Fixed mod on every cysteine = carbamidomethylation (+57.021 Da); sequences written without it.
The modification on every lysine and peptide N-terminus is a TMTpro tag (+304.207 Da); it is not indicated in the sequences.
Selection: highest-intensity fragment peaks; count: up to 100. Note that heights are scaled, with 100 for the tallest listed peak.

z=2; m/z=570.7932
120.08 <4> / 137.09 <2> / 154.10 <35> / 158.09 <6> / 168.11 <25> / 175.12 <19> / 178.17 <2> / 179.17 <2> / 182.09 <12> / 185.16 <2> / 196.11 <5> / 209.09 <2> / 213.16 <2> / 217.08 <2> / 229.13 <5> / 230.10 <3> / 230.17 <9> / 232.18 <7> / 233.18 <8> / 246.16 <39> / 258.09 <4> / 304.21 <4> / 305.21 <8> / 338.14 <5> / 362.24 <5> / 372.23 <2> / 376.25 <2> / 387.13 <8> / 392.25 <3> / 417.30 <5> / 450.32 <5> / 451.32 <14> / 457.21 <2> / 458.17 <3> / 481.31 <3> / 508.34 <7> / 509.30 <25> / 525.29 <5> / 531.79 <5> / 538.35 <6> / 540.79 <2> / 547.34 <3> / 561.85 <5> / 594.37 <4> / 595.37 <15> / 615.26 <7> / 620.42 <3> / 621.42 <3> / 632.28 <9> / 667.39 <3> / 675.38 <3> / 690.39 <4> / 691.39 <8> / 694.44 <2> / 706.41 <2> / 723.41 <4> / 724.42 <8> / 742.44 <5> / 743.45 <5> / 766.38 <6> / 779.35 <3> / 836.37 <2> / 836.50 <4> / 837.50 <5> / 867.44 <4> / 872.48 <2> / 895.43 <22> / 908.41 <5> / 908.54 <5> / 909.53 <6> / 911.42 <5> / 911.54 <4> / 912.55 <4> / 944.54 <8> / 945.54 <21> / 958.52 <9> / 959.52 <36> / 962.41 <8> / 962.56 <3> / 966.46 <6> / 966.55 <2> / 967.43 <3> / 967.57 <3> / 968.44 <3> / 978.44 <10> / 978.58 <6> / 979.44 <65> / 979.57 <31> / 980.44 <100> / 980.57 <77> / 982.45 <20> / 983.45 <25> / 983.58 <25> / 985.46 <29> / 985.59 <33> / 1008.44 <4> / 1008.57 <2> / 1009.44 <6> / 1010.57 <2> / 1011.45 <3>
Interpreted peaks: 175.12 y(1), 246.16 y(2), 632.28 y(5), 779.35 y(6), 362.24 b(1), 509.30 b(2), 766.38 b(4), 895.43 b(5), 966.46 b(6), 158.09 y(1)-NH3, 229.13 y(2)-NH3, 615.26 y(5)-NH3, 481.31 a(2), 867.44 a(5), 120.08 immonium F, 305.21 intact tag
Possible sequences:
#1 GFPCEAR, probability 90%
Theoretical neutral mass: 1139.5718 Da
Error: +0.0 ppm
Backbone bonds with an ion: 5 of 6
Protein: Huntingtin (Htt, P42859)
Species: Mus musculus
Neutral mass: 1139.572 Da

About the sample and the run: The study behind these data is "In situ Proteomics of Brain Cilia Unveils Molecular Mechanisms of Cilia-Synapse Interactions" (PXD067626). The sample derives from Mus musculus. The sample: extract: streptavidin-enriched biotinylated proteins; fraction: fraction 5. Enzyme used for proteolysis: trypsin. Peptides were fragmented with HCD.